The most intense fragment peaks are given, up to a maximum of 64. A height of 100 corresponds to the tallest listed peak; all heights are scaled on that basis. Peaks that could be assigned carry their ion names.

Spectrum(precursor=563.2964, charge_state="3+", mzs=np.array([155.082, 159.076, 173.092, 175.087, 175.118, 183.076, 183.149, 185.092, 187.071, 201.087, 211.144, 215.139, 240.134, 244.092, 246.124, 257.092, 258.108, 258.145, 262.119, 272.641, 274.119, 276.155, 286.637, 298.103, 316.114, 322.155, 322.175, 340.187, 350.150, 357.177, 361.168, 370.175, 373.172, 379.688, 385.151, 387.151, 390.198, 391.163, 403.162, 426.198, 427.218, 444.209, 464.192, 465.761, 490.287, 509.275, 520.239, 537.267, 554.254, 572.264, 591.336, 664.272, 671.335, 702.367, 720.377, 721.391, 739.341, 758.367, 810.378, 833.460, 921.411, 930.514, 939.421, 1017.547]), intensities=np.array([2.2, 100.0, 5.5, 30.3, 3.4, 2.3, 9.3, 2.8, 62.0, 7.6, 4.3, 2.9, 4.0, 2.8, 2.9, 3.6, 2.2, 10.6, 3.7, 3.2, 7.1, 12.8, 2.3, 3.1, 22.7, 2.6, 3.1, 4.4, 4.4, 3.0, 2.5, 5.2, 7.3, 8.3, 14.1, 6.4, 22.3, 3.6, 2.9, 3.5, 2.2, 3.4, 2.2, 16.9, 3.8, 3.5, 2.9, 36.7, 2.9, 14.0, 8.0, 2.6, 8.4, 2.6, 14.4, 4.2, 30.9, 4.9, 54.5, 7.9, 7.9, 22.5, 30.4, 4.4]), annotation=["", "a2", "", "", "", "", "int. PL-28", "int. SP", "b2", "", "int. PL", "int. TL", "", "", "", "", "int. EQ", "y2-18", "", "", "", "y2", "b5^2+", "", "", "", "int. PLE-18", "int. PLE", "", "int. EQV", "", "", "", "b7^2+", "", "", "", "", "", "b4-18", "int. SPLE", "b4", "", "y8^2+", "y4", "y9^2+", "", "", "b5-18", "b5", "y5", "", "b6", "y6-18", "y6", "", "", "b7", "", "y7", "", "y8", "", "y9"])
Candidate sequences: {"DAKEQVSPLETTLEK": 0.99}
Formula: C72H122N18O28 | Monoisotopic mass: 1686.8676 Da | Error: -0.1 ppm | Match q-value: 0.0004 | Taxon: Homo sapiens | Precursor neutral mass: 1686.867 Da | Order taken from the database: D1-A2, K3-E4, T12-L13, E14-K15

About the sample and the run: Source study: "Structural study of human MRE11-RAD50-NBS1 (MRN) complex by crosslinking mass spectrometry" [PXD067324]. Sample origin: Homo sapiens. Experimental condition: material: purified recombinant MRN complex with ATM and DNA; strain: Expi293F (expression host); treatment: BS3 crosslinking with 80 bp dsDNA, ATP and ATM; extract: in-gel trypsin digest. The peptides result from digestion with trypsin. Spectra from Orbitrap Exploris 480. Note that fragments of known charge are reported as if singly charged.